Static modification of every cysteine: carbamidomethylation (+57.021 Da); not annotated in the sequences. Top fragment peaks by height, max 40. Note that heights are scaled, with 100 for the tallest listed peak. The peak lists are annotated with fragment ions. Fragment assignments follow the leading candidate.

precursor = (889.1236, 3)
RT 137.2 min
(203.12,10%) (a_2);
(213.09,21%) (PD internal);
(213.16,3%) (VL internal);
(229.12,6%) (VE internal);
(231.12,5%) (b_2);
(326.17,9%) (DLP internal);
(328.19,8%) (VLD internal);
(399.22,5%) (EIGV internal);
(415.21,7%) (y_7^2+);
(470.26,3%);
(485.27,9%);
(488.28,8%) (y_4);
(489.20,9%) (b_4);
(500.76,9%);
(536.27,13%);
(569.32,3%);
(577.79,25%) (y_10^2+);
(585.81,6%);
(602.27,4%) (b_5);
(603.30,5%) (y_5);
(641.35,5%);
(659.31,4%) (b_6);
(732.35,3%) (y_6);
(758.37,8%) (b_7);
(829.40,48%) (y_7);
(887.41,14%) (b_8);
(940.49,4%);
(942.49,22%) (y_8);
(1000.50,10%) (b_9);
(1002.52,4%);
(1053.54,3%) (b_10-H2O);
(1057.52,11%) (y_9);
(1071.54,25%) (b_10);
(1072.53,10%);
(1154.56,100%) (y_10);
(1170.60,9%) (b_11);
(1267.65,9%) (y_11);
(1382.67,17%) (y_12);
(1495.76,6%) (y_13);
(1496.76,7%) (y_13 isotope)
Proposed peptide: MVEEIGVELAVLDLPDLPEDELAR (0.99)
Modifications: none
Share of listed intensity explained: 87%
Bonds covered: 18 of 23
Neutral mass: 2664.349 Da

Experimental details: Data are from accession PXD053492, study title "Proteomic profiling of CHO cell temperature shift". Sample: Cricetulus griseus. The sample: strain: CHO-K1 (monoclonal antibody producing); material: cells; medium: SFM-II; treatment: temperature shift to 31 °C. The peptides result from digestion with trypsin. Fragmentation: HCD; instrument: Orbitrap Eclipse.